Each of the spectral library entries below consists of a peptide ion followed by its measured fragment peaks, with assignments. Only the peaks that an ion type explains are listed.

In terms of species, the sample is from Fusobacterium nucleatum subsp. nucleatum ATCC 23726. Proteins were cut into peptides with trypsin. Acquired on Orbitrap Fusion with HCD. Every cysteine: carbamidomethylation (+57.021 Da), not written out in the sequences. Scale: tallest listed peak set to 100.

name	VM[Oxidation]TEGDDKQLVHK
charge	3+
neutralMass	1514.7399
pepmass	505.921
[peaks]
moz 129.102 | height 100 | ion y1-H2O
moz 130.086 | height 36 | ion y1-NH3
moz 147.113 | height 57 | ion y1
moz 247.112 | height 45 | ion b2
moz 266.162 | height 48 | ion y2-H2O
moz 284.173 | height 95 | ion y2
moz 376.742 | height 18 | ion y6²⁺
moz 383.245 | height 20 | ion y3
moz 425.749 | height 16 | ion y7-NH3²⁺
moz 434.253 | height 24 | ion y7²⁺
moz 496.329 | height 21 | ion y4
moz 520.281 | height 24 | ion y9²⁺
moz 575.806 | height 15 | ion y10-H2O²⁺
moz 624.382 | height 24 | ion y5
moz 626.323 | height 18 | ion y11-H2O²⁺
moz 626.813 | height 20 | ion y11-NH3²⁺
moz 635.332 | height 53 | ion y11²⁺
moz 676.844 | height 14 | ion y12-CH4SO²⁺
moz 699.835 | height 13 | ion y12-H2O²⁺
moz 708.852 | height 32 | ion y12²⁺
moz 752.481 | height 14 | ion y6
moz 1039.554 | height 32 | ion y9
Confidence: near certain

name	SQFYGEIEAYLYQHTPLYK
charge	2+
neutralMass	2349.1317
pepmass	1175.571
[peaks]
moz 187.071 | height 5 | ion int GE
moz 199.071 | height 7 | ion b2-NH3
moz 211.144 | height 6 | ion int PL
moz 216.098 | height 100 | ion b2
moz 221.095 | height 6 | ion int YG
moz 239.114 | height 6 | ion int HT
moz 243.134 | height 4 | ion int EI
moz 283.144 | height 16 | ion int FY-CO
moz 310.177 | height 20 | ion y2
moz 311.141 | height 9 | ion int FY
moz 345.157 | height 4 | ion b3-H2O
moz 346.142 | height 6 | ion b3-NH3
moz 350.138 | height 16 | ion int YGE
moz 363.167 | height 38 | ion b3
moz 368.163 | height 8 | ion int FYG
moz 374.209 | height 4 | ion int PLY
moz 429.192 | height 7 | ion int YQH
moz 463.218 | height 5 | ion int YGEI
moz 497.208 | height 11 | ion int FYGE
moz 520.315 | height 47 | ion y4
moz 530.233 | height 6 | ion int YQHT
moz 621.362 | height 13 | ion y5
moz 712.299 | height 7 | ion b6
moz 758.421 | height 12 | ion y6
moz 869.458 | height 6 | ion y7-NH3
moz 886.475 | height 8 | ion y7
moz 1031.521 | height 4 | ion y8-H2O
moz 1049.542 | height 12 | ion y8
moz 1162.628 | height 9 | ion y9
moz 1325.688 | height 8 | ion y10
moz 1326.683 | height 8 | ion y10 13C
moz 1379.701 | height 4 | ion y11-NH3
moz 1396.731 | height 9 | ion y11
moz 1525.773 | height 10 | ion y12
moz 1526.773 | height 11 | ion y12 13C
moz 1638.849 | height 5 | ion y13
Confidence: near certain

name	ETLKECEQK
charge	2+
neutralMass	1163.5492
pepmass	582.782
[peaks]
moz 129.102 | height 100 | ion y1-H2O
moz 130.086 | height 17 | ion y1-NH3
moz 147.113 | height 29 | ion y1
moz 203.103 | height 14 | ion a2
moz 213.087 | height 24 | ion b2-H2O
moz 231.098 | height 15 | ion b2
moz 242.188 | height 9 | ion int LK
moz 258.146 | height 27 | ion y2-NH3
moz 275.174 | height 15 | ion y2
moz 290.083 | height 5 | ion int EC
moz 326.167 | height 9 | ion b3-H2O
moz 386.202 | height 9 | ion y3-H2O
moz 402.682 | height 6 | ion y6-NH3²⁺
moz 404.206 | height 4 | ion y3
moz 411.198 | height 17 | ion y6²⁺
moz 454.266 | height 6 | ion b4-H2O
moz 467.738 | height 19 | ion y7²⁺
moz 518.268 | height 14 | ion y8²⁺
moz 547.217 | height 18 | ion y4-NH3
moz 564.252 | height 24 | ion y4
moz 573.779 | height 48 | ion parent-H2O²⁺
moz 601.327 | height 8 | ion b5
moz 675.286 | height 14 | ion y5-H2O
moz 676.268 | height 11 | ion y5-NH3
moz 693.293 | height 53 | ion y5
moz 743.337 | height 8 | ion b6-H2O
moz 804.373 | height 7 | ion y6-NH3
moz 821.388 | height 47 | ion y6
moz 872.400 | height 7 | ion b7-H2O
moz 890.404 | height 7 | ion b7
moz 934.460 | height 22 | ion y7
Confidence: near certain

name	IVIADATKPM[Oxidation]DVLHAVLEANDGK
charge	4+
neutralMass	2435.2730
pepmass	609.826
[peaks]
moz 185.165 | height 100 | ion a2
moz 204.134 | height 28 | ion y2
moz 213.160 | height 56 | ion b2
moz 300.155 | height 14 | ion int IAD
moz 319.161 | height 9 | ion y3
moz 359.157 | height 8 | ion int ADAT
moz 433.209 | height 8 | ion y4
moz 504.245 | height 18 | ion y5
moz 527.269 | height 29 | ion y10²⁺
moz 704.358 | height 17 | ion y20³⁺
moz 746.374 | height 29 | ion y7
moz 780.909 | height 21 | ion y15-CH4SO²⁺
moz 812.902 | height 27 | ion y15²⁺
moz 845.444 | height 35 | ion y8
moz 916.477 | height 35 | ion y9
moz 1053.544 | height 13 | ion y10
moz 1171.597 | height 8 | ion b11
Confidence: near certain